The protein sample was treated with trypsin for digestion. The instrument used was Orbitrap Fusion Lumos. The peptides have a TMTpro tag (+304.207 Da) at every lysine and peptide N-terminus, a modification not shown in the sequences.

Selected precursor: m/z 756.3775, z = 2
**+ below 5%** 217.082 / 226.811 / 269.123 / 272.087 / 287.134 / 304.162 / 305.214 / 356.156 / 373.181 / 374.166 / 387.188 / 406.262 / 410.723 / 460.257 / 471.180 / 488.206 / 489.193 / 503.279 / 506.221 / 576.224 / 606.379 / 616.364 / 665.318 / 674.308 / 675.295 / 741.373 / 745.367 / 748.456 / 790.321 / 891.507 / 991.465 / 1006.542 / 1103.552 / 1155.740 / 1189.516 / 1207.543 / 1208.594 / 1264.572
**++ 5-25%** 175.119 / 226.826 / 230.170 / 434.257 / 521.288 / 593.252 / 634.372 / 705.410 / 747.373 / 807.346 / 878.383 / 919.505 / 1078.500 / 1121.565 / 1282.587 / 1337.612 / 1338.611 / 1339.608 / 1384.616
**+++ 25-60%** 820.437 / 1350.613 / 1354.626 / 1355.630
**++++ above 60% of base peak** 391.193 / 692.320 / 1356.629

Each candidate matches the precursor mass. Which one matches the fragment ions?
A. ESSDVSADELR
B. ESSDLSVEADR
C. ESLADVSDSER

ESLADVSDSER, choice C.

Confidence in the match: confident, 99%
Fragment annotation:
692.320 y6
391.193 y3
820.437 b5
175.119 y1
1078.500 y10
434.257 b1
1121.565 b8
747.373 precursor-H2O^2
919.505 b6
634.372 b3
705.410 b4
521.288 b2
878.383 y8
807.346 y7
593.252 y5
1006.542 b7
991.465 y9
374.166 y3-NH3
506.221 y4
406.262 a1
606.379 a3
489.193 y4-NH3
305.214 tag ion
674.308 y6-H2O
675.295 y6-NH3
790.321 y7-NH3
304.162 y2
576.224 y5-NH3
217.082 internal-SE
387.188 internal-SLAD
287.134 y2-NH3
373.181 y3-H2O
488.206 y4-H2O
503.279 b2-H2O
616.364 b3-H2O
1103.552 b8-H2O
891.507 a6
1208.594 b9